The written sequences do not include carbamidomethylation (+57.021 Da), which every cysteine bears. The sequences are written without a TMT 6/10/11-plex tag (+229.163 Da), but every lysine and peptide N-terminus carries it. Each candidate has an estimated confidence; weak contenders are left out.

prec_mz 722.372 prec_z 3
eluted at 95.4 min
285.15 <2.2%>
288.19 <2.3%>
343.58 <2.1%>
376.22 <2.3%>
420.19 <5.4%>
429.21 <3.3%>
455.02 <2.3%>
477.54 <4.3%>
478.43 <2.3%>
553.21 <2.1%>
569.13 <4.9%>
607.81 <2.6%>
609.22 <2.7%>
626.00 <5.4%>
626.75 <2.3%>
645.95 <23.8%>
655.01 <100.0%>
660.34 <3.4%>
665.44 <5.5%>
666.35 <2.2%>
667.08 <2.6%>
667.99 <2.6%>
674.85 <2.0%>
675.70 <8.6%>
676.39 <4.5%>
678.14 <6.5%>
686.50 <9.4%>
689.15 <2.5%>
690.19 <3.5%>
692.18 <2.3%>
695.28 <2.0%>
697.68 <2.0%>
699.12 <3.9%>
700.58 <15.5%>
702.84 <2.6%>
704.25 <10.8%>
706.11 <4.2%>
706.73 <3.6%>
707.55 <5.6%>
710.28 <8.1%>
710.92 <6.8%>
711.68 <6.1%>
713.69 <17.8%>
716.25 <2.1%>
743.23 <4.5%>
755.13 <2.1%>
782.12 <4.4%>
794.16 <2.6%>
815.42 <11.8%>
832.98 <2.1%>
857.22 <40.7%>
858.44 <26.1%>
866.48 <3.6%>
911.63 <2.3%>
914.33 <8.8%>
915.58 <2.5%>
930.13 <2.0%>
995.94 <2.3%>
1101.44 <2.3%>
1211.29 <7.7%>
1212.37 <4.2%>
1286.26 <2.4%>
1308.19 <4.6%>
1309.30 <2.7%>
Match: GNPASSNPPAEVDPDTVLR - 99%
Mods: only the fixed ones | Protein's organism: Mus musculus | Residues whose order the peaks leave open: G1-A4, P8-E11, D13-V17
Ion assignments: 288.19 [y2]; 569.13 [b4]; 645.95 [y12-H2O^2+]; 655.01 [y12^2+]; 675.70 [b12^2+]; 743.23 [b6]; 815.42 [y7]; 857.22 [b7]; 914.33 [y8]; 995.94 [b18^2+]

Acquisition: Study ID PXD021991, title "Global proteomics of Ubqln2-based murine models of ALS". Organisms in this study: Homo sapiens and Mus musculus. Recorded for this sample: material: hippocampus; tmt channels: Ubqln2 knockout and wild type littermates mixed; method: TMT10-plex SPS-MS3, Orbitrap Fusion; fraction: 6. enzyme=trypsin. How were the ions fragmented? By CID. Fragment masses are of low resolution, good to about 0.5 m/z.